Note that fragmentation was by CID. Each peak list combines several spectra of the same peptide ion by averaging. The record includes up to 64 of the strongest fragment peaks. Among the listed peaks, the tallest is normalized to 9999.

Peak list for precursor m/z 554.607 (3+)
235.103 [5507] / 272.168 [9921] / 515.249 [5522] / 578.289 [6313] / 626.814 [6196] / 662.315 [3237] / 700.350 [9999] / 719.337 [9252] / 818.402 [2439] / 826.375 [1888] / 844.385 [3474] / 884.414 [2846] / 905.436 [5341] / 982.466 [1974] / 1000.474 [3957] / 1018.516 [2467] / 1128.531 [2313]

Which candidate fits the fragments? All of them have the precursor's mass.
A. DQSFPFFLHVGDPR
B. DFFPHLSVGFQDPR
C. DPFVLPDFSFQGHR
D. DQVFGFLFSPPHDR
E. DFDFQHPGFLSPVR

Result: B, DFFPHLSVGFQDPR. Matched b and y ion counts: 2 for A, 12 for B, 1 for C, 0 for D and 1 for E.

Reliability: almost certain
Identified fragments:
235.103 → a2
272.168 → y2
515.249 → y4
578.289 → y10 2+
626.814 → y11 2+
662.315 → y5
700.350 → y12 2+
719.337 → y6
818.402 → y7
826.375 → b7-H2O
844.385 → b7
905.436 → y8
982.466 → b9-H2O
1000.474 → b9
1018.516 → y9